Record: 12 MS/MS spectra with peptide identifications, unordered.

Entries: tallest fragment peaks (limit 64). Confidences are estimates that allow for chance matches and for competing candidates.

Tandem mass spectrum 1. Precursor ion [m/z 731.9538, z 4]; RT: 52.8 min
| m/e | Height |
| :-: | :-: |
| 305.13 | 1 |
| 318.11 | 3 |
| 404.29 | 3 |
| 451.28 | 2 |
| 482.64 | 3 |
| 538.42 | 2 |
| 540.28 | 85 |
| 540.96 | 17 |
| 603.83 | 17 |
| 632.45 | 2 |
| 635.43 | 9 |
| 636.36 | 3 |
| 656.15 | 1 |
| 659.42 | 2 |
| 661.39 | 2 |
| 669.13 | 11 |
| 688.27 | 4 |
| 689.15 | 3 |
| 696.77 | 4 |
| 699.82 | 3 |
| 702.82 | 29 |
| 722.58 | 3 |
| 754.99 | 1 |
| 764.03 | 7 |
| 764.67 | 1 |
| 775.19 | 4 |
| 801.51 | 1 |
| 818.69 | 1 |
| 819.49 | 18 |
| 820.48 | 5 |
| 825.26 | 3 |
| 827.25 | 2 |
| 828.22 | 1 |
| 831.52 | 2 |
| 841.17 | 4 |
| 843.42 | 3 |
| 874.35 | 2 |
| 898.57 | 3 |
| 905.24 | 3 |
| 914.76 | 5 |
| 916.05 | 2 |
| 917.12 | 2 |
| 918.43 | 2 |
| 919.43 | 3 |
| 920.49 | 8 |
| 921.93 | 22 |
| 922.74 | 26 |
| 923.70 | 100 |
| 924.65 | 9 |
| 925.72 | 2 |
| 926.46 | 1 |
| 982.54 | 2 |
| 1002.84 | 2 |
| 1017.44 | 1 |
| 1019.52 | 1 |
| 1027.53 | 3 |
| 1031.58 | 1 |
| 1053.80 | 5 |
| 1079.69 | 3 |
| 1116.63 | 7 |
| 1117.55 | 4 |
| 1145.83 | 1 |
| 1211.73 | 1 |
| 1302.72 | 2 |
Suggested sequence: [+304.2071]-VQK[+304.2071]DPSIK[+304.2071]PVTPSPSK[+304.2071] (confidence 0.99)
Error: +0.3 ppm
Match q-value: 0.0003
Protein match: Inactive tyrosine-protein kinase PEAK1 (PEAK1, Q9H792)
Observed mass: 2923.786 Da
Order not shown by the fragments: Q2-D4, P5-S6, P9-V10, P14-S15
Assigned peaks: 404.29 (b1); 451.28 (y1); 540.28 (b4 2+); 603.83 (b8 3+); 635.43 (y3); 636.36 (y3 iso1); 669.13 (b10 3+); 702.82 (b11 3+); 722.58 (y4); 775.19 (y9 2+); 819.49 (y5); 820.48 (y5 iso1); 831.52 (y10 2+); 905.24 (b8 2+); 914.76 (y12-H2O 2+); 920.49 (y6); 923.70 (y12 2+); 1053.80 (b11 2+); 1079.69 (b4); 1116.63 (y8); 1117.55 (y8 iso1)

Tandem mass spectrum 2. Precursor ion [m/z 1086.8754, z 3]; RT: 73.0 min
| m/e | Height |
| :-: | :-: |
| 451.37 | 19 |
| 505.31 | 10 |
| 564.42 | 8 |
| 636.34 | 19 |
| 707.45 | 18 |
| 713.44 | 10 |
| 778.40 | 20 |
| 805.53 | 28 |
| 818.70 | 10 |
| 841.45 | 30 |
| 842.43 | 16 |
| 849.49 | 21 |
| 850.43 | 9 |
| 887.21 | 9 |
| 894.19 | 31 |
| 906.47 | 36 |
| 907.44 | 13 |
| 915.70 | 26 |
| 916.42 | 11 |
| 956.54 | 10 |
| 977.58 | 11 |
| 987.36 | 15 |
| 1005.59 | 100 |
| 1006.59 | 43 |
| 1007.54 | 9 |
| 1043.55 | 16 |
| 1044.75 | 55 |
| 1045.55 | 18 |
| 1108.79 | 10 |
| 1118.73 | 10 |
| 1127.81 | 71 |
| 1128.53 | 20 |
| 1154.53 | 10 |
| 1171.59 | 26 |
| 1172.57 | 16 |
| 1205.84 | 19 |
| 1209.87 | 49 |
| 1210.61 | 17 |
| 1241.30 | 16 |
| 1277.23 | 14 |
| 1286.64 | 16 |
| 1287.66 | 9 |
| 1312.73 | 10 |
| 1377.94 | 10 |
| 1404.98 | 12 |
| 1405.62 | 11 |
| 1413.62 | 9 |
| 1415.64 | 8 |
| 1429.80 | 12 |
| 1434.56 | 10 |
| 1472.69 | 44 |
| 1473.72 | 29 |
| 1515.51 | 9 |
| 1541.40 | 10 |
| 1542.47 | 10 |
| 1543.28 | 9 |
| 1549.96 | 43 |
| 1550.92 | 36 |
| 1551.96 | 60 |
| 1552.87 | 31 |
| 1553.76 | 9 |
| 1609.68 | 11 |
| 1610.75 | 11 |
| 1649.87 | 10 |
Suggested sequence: [+304.2071]-SIMAAAGVPVVEGYHGEDQSDQC[+45.9877]LK[+304.2071] (confidence 0.99)
Error: +0.8 ppm
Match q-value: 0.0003
Protein match: Methylcrotonoyl-CoA carboxylase subunit alpha, mitochondrial (MCCC1, Q96RQ3)
Observed mass: 3257.604 Da
Order not shown by the fragments: P9-E12
Assigned peaks: 451.37 (y1); 505.31 (b2); 564.42 (y2); 636.34 (b3); 707.45 (b4); 713.44 (y3); 778.40 (b5); 805.53 (y11 2+); 841.45 (y4); 842.43 (y4 iso1); 849.49 (b6); 850.43 (b6 iso1); 887.21 (y12 2+); 894.19 (b15 2+); 906.47 (b7); 907.44 (b7 iso1); 915.70 (y13 2+); 956.54 (y5); 977.58 (a8); 987.36 (b17 2+); 1005.59 (b8); 1006.59 (b8 iso1); 1043.55 (y6); 1044.75 (b18 2+); 1108.79 (b19 2+); 1127.81 (y17 2+); 1154.53 (y7-NH3); 1171.59 (y7); 1172.57 (y7 iso1); 1205.84 (y19 2+); 1209.87 (b21 2+); 1241.30 (y20 2+); 1286.64 (y8); 1287.66 (y8 iso1); 1377.94 (y23 2+); 1404.98 (b24 2+); 1415.64 (y9); 1429.80 (b12); 1434.56 (y24 2+); 1472.69 (y10); 1473.72 (y10 iso1); 1609.68 (y11); 1610.75 (y11 iso1); 1649.87 (b14)

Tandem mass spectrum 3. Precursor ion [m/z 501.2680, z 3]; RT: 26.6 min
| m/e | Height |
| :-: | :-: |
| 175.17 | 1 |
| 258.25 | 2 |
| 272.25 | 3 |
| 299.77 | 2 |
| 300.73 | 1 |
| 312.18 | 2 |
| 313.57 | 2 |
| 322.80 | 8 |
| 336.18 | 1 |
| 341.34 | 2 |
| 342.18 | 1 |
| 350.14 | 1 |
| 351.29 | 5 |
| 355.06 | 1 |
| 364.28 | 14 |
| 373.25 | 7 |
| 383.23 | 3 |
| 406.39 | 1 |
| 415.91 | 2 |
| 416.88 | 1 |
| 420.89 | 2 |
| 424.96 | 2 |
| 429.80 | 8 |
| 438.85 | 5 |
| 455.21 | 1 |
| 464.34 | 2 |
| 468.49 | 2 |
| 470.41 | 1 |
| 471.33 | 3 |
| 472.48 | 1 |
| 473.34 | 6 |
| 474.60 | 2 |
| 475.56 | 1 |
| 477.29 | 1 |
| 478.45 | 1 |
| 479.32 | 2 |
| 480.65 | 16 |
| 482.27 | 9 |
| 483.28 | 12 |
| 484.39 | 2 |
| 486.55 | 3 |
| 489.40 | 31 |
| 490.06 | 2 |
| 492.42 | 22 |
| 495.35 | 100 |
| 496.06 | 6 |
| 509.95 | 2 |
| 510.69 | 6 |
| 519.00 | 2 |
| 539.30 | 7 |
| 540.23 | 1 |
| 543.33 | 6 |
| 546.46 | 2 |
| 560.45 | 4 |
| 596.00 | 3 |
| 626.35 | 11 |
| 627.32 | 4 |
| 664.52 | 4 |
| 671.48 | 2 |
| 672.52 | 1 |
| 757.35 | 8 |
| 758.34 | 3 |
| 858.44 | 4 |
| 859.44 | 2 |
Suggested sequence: [+304.2071]-THTTMSGVAHR (confidence 0.99)
Error: +2.0 ppm
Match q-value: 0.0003
Protein match: Propionyl-CoA carboxylase beta chain, mitochondrial (PCCB, P05166)
Observed mass: 1500.782 Da
Order not shown by the fragments: T1-H2
Assigned peaks: 272.25 (b2 2+); 322.80 (b3 2+); 364.28 (b4-H2O 2+); 373.25 (b4 2+); 383.23 (y3); 429.80 (y8 2+ or b5-H2O 2+); 438.85 (b5 2+); 471.33 (y9-H2O 2+); 473.34 (b6-H2O 2+); 480.65 (y9 2+); 482.27 (y4); 495.35 (parent-H2O 3+); 510.69 (b7 2+); 539.30 (y5); 540.23 (y5 iso1); 543.33 (b2); 560.45 (b8 2+); 596.00 (b9 2+); 626.35 (y6); 627.32 (y6 iso1); 664.52 (b10 2+); 757.35 (y7); 758.34 (y7 iso1); 858.44 (y8); 859.44 (y8 iso1)

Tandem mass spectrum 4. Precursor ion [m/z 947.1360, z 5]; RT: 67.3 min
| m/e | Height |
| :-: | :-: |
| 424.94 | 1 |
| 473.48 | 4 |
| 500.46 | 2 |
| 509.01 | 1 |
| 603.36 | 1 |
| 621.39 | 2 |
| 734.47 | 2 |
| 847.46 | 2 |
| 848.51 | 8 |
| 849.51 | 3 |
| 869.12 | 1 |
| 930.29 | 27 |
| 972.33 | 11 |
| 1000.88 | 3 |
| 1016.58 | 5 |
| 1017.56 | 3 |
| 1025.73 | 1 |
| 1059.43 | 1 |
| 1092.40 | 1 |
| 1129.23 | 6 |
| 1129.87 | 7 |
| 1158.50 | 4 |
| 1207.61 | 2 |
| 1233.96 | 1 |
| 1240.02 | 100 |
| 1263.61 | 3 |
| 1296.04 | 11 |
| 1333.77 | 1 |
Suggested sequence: [+304.2071]-TQSLNPAPFSPLTAQQMK[+304.2071]PEK[+304.2071]PSTLQRPQETVIR (confidence 0.90)
Error: +1.5 ppm
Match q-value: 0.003
Protein match: Afadin (AFDN, P55196)
Observed mass: 4730.644 Da
Order not shown by the fragments: T1-S3, P8-S10, P11-R34
Assigned peaks: 473.48 (b6 2+); 621.39 (b3); 734.47 (b4); 848.51 (b5); 849.51 (b5 iso1); 1016.58 (b7); 1017.56 (b7 iso1); 1129.23 (y24 3+)

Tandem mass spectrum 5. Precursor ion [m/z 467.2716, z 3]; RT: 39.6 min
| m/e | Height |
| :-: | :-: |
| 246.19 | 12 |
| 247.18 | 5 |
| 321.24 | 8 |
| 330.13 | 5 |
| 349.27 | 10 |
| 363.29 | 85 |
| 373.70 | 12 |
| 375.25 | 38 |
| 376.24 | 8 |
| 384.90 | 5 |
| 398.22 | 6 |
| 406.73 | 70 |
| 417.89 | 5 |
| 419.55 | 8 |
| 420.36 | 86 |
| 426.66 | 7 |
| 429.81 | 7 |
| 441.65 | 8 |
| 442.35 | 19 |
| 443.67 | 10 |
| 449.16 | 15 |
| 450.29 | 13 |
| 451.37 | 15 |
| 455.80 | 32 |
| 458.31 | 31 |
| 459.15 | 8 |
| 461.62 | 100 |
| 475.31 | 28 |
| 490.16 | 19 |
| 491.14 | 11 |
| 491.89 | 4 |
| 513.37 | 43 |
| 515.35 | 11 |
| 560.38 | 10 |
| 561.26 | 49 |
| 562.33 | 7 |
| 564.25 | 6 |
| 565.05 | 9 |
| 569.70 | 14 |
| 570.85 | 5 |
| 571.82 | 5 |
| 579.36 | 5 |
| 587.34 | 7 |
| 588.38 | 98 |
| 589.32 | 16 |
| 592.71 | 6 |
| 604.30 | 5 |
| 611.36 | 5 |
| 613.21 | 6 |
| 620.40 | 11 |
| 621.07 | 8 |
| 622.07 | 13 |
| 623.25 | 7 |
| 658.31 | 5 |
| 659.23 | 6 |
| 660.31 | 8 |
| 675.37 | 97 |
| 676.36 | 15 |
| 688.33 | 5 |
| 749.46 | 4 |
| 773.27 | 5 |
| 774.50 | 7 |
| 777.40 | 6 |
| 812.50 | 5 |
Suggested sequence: [+304.2071]-VAIHNADLSR (confidence 0.99)
Error: +1.8 ppm
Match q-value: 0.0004
Protein match: Disks large homolog 5 (DLG5, Q8TDM6)
Observed mass: 1398.793 Da
Order not shown by the fragments: V1-A2, S9-R10
Assigned peaks: 363.29 (b4 2+); 375.25 (y3); 406.73 (y7 2+); 420.36 (b5 2+); 455.80 (b6 2+); 461.62 (parent-H2O 3+); 475.31 (b2); 490.16 (y4); 513.37 (b7 2+); 560.38 (a3); 561.26 (y5); 562.33 (y5 iso1); 569.70 (b8 2+); 588.38 (b3); 589.32 (b3 iso1); 658.31 (y6-NH3); 675.37 (y6); 676.36 (y6 iso1); 812.50 (y7)

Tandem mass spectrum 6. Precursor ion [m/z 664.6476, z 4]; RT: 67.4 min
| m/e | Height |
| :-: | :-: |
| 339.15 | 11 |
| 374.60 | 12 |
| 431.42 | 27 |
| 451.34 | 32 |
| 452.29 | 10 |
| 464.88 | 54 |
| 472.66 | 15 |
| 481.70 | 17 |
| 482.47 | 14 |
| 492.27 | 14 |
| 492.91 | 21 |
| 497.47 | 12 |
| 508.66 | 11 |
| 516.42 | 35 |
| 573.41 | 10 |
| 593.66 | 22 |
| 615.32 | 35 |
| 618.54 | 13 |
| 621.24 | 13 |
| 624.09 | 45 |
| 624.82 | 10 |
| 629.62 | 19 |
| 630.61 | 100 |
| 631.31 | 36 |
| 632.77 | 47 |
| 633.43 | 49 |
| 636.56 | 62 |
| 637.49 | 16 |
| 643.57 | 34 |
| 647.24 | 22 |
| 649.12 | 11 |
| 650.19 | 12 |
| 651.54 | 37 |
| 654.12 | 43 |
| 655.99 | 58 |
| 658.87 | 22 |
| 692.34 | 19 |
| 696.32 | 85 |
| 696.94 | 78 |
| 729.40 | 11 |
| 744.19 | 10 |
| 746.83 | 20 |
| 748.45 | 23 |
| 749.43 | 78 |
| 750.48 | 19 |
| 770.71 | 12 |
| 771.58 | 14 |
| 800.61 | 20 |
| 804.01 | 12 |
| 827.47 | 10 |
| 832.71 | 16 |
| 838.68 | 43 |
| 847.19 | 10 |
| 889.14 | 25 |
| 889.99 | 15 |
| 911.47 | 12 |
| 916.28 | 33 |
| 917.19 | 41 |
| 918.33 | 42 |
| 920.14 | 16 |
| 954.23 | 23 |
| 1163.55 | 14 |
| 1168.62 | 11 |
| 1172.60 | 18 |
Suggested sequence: [+304.2071]-FPQALTSNTPLK[+304.2071]PSNK[+304.2071] (confidence 0.99)
Error: +1.3 ppm
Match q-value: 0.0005
Protein match: Inner nuclear membrane protein Man1 (LEMD3, Q9Y2U8)
Observed mass: 2654.561 Da
Order not shown by the fragments: F1-A4, L5-S7, P10-K12, P13-N15
Assigned peaks: 451.34 (y1); 573.41 (b8-H2O 2+); 624.09 (b9-H2O 2+); 632.77 (b9 2+); 746.83 (y8 2+); 748.45 (b4); 749.43 (y4); 750.48 (y4 iso1); 804.01 (y9 2+); 954.23 (b12 2+); 1163.55 (b8)

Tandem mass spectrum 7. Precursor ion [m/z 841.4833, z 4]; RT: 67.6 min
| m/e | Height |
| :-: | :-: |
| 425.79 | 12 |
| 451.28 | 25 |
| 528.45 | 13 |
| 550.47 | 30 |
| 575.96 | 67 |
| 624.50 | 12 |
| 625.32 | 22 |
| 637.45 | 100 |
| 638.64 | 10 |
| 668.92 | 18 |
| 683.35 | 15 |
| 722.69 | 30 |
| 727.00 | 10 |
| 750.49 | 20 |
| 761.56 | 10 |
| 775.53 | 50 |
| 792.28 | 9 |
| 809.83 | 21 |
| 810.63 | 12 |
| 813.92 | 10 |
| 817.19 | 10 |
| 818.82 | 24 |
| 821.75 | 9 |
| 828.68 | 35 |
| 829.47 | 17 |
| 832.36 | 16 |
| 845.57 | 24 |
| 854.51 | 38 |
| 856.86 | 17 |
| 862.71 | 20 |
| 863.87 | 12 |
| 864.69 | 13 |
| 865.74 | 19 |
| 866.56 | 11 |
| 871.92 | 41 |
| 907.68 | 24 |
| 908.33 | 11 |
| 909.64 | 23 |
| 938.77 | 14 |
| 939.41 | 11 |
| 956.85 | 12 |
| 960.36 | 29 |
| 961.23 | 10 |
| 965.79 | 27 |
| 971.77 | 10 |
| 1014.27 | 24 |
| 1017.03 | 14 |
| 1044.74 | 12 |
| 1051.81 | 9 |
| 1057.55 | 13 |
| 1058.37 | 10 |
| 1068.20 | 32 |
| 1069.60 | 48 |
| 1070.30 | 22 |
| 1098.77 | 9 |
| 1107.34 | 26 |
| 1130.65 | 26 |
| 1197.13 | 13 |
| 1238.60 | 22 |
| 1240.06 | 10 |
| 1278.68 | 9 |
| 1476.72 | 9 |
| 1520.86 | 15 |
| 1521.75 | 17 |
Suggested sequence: [+304.2071]-IK[+304.2071]GGADVSGGVSAPDISLGEGHLSVK[+304.2071] (confidence 0.99)
Error: +0.4 ppm
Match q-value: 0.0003
Protein match: Neuroblast differentiation-associated protein AHNAK (AHNAK, Q09666)
Observed mass: 3361.904 Da
Order not shown by the fragments: I1-K2, G3-D6, G9-V11, S12-A13, P14-D15, S17-L18, G19-G21
Assigned peaks: 425.79 (b2 2+); 451.28 (y1); 550.47 (y2); 575.96 (b6 2+); 625.32 (b7 2+); 637.45 (y3); 638.64 (y3 iso1); 668.92 (b8 2+); 722.69 (y11 2+); 750.49 (y4); 775.53 (b11 2+); 828.68 (y13 2+); 845.57 (b13-H2O 2+); 854.51 (b13 2+); 871.92 (b22 3+); 907.68 (b3 or y15 2+); 1014.27 (y18 2+); 1017.03 (b16 2+); 1051.81 (b17-H2O 2+); 1057.55 (y19 2+); 1107.34 (y20 2+); 1130.65 (y8); 1238.60 (b21 2+)

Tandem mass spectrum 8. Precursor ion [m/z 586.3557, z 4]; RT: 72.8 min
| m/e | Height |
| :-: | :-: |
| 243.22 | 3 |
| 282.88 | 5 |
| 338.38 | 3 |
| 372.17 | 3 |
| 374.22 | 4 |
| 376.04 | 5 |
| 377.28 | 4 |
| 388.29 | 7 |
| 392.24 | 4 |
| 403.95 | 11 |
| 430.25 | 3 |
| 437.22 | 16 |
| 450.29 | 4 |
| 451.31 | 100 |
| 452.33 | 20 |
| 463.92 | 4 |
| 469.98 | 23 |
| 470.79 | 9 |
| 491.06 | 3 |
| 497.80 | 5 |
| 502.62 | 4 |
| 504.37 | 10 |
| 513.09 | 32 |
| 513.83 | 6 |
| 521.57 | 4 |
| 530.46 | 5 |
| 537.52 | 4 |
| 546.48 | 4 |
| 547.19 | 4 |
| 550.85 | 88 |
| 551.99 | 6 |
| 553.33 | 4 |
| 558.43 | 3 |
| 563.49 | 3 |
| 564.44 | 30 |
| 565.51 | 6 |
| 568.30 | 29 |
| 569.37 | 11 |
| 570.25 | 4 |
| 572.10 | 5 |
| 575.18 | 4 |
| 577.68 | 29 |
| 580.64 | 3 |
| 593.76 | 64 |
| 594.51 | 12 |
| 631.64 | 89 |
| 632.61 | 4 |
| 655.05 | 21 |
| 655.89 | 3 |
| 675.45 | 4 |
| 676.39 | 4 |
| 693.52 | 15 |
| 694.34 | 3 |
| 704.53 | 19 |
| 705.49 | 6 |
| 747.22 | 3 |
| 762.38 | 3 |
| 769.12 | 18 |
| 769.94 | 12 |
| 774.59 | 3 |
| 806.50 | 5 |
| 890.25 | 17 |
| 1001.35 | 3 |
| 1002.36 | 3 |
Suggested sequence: [+304.2071]-EIEAEK[+304.2071]VELELK[+304.2071] (confidence 0.99)
Error: +0.5 ppm
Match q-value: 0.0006
Protein match: Golgin subfamily B member 1 (GOLGB1, Q14789)
Observed mass: 2341.394 Da
Order not shown by the fragments: E1-E3, A4-K6
Assigned peaks: 403.95 (y4 2+); 451.31 (y1); 452.33 (y1 iso1); 564.44 (y2); 565.51 (y2 iso1); 655.05 (b6 2+); 675.45 (y3-H2O); 676.39 (b3); 693.52 (y3); 694.34 (y3 iso1); 704.53 (b7 2+); 769.12 (b8 2+); 806.50 (y4); 890.25 (b10 2+)

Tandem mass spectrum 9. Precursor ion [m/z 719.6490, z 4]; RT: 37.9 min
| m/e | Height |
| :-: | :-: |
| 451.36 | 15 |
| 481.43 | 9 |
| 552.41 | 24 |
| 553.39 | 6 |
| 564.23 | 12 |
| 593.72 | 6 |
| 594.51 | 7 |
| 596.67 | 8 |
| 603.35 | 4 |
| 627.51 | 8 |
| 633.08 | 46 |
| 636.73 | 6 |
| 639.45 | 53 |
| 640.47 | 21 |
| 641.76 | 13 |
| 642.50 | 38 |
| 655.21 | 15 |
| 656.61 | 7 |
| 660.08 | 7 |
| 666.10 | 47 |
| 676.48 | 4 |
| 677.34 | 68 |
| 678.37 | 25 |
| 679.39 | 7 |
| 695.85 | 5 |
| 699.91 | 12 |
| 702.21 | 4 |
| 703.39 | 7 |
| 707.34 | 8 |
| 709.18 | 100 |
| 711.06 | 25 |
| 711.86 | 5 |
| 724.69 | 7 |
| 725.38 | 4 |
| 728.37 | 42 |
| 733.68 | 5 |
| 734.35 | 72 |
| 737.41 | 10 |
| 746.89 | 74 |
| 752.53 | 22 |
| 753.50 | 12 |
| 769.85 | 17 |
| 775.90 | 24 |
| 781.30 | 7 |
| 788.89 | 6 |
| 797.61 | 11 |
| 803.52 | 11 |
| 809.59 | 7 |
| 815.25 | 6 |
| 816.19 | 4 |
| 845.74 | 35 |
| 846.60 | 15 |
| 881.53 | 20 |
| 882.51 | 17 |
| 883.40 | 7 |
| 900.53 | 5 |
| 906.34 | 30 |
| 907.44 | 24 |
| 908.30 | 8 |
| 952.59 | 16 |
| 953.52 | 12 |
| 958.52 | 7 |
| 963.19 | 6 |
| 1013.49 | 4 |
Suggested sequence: [+304.2071]-EQDQRPLHPVANPHAEISTK[+304.2071] (confidence 0.99)
Error: +2.5 ppm
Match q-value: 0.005
Protein match: Cell growth-regulating nucleolar protein (LYAR, Q9NX58)
Observed mass: 2874.567 Da
Order not shown by the fragments: E1-D3, Q4-R5, P6-N12
Assigned peaks: 451.36 (y1); 481.43 (b5 2+); 552.41 (y2); 553.39 (y2 iso1); 596.67 (b13 3+); 639.45 (y3); 640.47 (y3 iso1); 666.10 (b15 3+); 677.34 (b3); 678.37 (b3 iso1); 752.53 (y4); 753.50 (y4 iso1); 845.74 (b12 2+); 881.53 (y5); 952.59 (y6); 953.52 (y6 iso1)

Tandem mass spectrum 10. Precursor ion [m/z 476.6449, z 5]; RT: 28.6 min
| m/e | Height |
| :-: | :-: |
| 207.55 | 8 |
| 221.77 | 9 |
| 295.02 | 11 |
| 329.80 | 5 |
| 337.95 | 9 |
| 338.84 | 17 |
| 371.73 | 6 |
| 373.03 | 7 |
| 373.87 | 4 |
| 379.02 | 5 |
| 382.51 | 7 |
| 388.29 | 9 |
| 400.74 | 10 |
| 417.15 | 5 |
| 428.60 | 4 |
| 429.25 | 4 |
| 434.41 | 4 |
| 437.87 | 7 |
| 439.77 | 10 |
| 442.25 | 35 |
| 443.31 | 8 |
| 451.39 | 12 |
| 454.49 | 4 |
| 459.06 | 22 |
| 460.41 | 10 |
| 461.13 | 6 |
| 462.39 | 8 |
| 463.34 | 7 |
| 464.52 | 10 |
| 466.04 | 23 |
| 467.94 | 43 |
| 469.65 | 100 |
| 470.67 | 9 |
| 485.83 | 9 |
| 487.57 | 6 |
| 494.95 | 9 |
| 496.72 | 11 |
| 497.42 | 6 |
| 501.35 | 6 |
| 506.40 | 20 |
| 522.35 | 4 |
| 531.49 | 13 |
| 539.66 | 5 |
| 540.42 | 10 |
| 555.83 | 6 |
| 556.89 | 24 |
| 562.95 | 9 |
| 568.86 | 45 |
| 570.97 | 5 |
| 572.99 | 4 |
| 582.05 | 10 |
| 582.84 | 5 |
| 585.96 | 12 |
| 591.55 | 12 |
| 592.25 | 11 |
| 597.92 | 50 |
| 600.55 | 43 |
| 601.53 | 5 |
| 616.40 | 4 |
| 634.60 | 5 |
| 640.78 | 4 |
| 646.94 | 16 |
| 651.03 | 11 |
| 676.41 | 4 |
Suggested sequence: [+304.2071]-HFSSDNSTSTHQASHK[+304.2071] (confidence 0.99)
Error: +0.9 ppm
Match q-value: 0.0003
Protein match: Lysine-rich coiled-coil protein 1 (KRCC1, Q9NPI7)
Observed mass: 2378.188 Da
Order not shown by the fragments: F2-S3, S4-D5, N6-S7, H11-H15
Assigned peaks: 221.77 (b1 2+); 439.77 (b5 2+); 442.25 (b1); 443.31 (b1 iso1); 451.39 (y1); 506.40 (y6 2+); 540.42 (b7 2+); 556.89 (y7 2+); 568.86 (y13 3+); 597.92 (y14 3+ or b14 3+); 600.55 (y8 2+); 646.94 (y15 3+); 651.03 (y9 2+); 676.41 (b3)

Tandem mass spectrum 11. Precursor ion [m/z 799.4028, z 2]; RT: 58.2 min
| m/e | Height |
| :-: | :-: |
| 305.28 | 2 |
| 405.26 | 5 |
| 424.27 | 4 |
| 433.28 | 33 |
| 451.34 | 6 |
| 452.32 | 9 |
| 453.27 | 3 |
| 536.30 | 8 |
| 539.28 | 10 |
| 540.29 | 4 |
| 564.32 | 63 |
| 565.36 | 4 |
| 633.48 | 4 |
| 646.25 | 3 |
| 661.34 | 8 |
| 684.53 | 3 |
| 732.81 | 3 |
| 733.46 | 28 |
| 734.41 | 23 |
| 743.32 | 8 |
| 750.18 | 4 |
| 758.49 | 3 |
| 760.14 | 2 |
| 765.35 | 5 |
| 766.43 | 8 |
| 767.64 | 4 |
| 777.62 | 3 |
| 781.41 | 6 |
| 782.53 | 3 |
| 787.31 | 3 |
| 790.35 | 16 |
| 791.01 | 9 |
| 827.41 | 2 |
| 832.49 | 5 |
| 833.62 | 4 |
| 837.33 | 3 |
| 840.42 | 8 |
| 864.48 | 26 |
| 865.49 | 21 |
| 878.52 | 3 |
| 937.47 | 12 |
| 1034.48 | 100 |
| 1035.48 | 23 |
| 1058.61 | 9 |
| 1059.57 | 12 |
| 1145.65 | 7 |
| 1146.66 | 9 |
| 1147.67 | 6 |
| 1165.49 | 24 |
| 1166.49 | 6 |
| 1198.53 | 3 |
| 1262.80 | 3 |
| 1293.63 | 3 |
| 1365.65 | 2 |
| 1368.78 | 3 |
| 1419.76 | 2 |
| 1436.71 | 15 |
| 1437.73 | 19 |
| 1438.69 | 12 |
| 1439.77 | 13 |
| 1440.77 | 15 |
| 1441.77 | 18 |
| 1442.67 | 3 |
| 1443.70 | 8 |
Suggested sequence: [+304.2071]-QMPPPPPC[+45.9877]PAGR (confidence 0.99)
Error: +0.7 ppm
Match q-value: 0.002
Protein match: Isoform 6 of SHC-transforming protein 1 (SHC1, P29353-6)
Observed mass: 1596.791 Da
Order not shown by the fragments: P7-C8, P9-R12
Assigned peaks: 405.26 (a1); 433.28 (b1); 536.30 (a2); 564.32 (b2); 565.36 (b2 iso1); 633.48 (a3); 646.25 (y6); 661.34 (b3); 743.32 (y7); 758.49 (b4); 790.35 (parent-H2O 2+); 827.41 (a5); 840.42 (y8); 937.47 (y9); 1034.48 (y10); 1035.48 (y10 iso1); 1165.49 (y11); 1166.49 (y11 iso1); 1198.53 (b8)

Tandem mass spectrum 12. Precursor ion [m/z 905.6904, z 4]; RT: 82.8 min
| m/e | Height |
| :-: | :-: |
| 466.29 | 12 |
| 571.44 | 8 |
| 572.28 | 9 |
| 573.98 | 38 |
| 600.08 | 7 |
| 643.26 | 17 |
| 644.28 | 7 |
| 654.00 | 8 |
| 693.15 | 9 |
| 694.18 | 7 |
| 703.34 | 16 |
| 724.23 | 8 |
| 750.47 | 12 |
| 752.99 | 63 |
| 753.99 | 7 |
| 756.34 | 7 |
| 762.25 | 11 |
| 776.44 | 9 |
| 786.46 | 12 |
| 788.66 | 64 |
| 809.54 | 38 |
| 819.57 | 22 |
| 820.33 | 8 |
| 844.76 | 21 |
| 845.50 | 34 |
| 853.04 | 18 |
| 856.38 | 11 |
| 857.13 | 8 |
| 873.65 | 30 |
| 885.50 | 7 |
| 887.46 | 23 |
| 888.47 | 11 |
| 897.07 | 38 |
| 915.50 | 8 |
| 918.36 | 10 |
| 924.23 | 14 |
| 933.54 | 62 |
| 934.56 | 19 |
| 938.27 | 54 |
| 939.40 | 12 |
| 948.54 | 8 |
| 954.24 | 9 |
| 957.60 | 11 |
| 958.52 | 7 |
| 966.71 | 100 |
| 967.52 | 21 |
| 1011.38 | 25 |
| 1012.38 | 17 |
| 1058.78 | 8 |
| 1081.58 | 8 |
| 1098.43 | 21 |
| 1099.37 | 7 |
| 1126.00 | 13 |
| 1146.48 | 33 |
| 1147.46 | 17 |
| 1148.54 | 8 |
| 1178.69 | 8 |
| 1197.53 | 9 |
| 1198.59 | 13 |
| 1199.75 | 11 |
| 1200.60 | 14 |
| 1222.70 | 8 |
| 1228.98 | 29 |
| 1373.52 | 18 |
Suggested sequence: [+304.2071]-VSLTDIPTEDEALGTPETGAATPMDWQEQGR (confidence 0.90)
Error: +0.1 ppm
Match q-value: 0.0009
Protein match: Striated muscle preferentially expressed protein kinase (SPEG, Q15772)
Observed mass: 3618.732 Da
Order not shown by the fragments: V1-I6, P7-E11, P16-T22, P23-M24, D25-R31
Assigned peaks: 573.98 (y9 2+); 752.99 (b11 2+); 788.66 (b12 2+); 873.65 (b14 2+); 887.46 (y16 2+); 918.36 (y7); 924.23 (b15 2+); 933.54 (b6); 934.56 (b6 iso1); 938.27 (y17 2+); 957.60 (y18-H2O 2+); 966.71 (y18 2+); 1058.78 (y20 2+); 1146.48 (y9); 1147.46 (y9 iso1)

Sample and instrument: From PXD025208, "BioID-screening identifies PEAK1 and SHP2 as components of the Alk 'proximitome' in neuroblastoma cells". Sample origin: Homo sapiens. Conditions of this sample: strain: neuroblastoma cell line expressing inducible ALK-BirA*; material: cells; extract: streptavidin pull-down of biotinylated proteins. Protein cleavage by trypsin. Instrument used: Orbitrap Fusion Lumos. Fragmentation used: CID. Fragments were measured at unit resolution, so match them within 0.5 m/z.